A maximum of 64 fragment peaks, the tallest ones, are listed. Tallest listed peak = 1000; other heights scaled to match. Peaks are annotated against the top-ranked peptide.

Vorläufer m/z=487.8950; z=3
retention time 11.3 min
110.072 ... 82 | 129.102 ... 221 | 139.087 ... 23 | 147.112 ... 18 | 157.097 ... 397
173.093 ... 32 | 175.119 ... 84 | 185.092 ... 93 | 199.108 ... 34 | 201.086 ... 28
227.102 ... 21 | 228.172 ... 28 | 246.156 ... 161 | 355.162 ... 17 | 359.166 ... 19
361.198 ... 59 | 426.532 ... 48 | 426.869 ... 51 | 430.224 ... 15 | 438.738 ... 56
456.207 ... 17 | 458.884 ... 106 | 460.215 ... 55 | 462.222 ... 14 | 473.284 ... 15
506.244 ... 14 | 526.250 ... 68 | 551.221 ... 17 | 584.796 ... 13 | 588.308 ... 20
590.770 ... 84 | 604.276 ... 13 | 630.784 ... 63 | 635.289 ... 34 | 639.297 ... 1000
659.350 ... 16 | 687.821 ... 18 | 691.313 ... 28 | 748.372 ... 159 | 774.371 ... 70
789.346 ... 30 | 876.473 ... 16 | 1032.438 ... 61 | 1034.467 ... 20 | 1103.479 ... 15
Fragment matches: 639.297 [y10²⁺]; 157.097 [a2]; 246.156 [y2]; 458.884 [y11³⁺]; 185.092 [b2]; 590.770 [y9²⁺]; 175.119 [y1]; 526.250 [y8²⁺]; 630.784 [y10-NH3²⁺]; 426.869 [y10³⁺ 13C]; 426.532 [y10³⁺]; 199.108 [PE-CO internal]; 173.093 [EA-CO internal]; 201.086 [EA internal]; 227.102 [PE internal]; 1034.467 [y8-NH3]; 687.821 [y11²⁺]; 355.162 [PEQ internal]; 462.222 [y7²⁺]
Interpretation: SPPEQYRDNEAR
Conf.: 99%
Chemical formula: C60H92N20O23
Monoisotopic mass: 1460.6644 Da
Mass error: -0.9 ppm
Taxon: Frankia alni
Measured neutral mass: 1460.663 Da
Order not fixed by the main ion series: Y6-E10
Probably mixed in: VKIEETEK/2 at m/z 488.27, with 147.112 [y1]; 228.172 [b2]; 506.244 [y4]; 635.289 [y5]; 748.372 [y6]; 876.473 [y7]

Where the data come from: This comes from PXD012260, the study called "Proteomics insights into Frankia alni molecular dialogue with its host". The sample was sourced from Frankia alni ACN14a. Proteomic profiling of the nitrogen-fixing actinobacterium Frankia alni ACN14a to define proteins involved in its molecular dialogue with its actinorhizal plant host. Sample conditions: strain: ACN14a. Digest: trypsin. The data come from Q Exactive.